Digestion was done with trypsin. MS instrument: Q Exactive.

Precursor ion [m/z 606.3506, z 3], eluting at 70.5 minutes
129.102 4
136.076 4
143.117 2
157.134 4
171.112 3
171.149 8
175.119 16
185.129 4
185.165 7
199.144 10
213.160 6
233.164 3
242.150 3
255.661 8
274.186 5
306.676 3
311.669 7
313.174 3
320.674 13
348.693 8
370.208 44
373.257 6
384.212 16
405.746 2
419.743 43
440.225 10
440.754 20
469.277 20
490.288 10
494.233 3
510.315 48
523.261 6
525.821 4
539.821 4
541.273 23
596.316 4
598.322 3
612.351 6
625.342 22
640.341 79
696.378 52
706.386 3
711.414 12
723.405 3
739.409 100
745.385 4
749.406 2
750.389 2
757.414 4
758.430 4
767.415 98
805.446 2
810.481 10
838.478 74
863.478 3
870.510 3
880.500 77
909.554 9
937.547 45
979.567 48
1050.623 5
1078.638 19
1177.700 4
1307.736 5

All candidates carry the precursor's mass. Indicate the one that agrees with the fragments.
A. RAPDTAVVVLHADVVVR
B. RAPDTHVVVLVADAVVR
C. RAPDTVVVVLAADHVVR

C, peptide RAPDTVVVVLAADHVVR. b and y ions that find a matching peak: 5 for A, 5 for B and 31 for C.

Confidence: 0.99
Matched peaks: [(175.119, "y1"), (274.186, "y2"), (373.257, "y3"), (510.315, "y4"), (255.661, "y4++"), (625.342, "y5"), (313.174, "y5++"), (696.378, "y6"), (348.693, "y6++"), (767.415, "y7"), (384.212, "y7++"), (880.500, "y8"), (440.754, "y8++"), (979.567, "y9"), (490.288, "y9++"), (1078.638, "y10"), (539.821, "y10++"), (1177.700, "y11"), (440.225, "b4"), (541.273, "b5"), (640.341, "b6"), (320.674, "b6++"), (739.409, "b7"), (370.208, "b7++"), (838.478, "b8"), (419.743, "b8++"), (937.547, "b9"), (469.277, "b9++"), (1050.623, "b10"), (525.821, "b10++"), (1307.736, "b13"), (749.406, "y7-H2O"), (750.389, "y7-NH3"), (863.478, "y8-NH3"), (523.261, "b5-H2O"), (311.669, "b6-H2O++"), (612.351, "a6"), (711.414, "a7"), (810.481, "a8"), (909.554, "a9"), (157.134, "internal LA-CO"), (171.149, "internal VV-CO"), (185.129, "internal LA"), (185.165, "internal VL-CO"), (199.144, "internal VV"), (213.160, "internal VL")]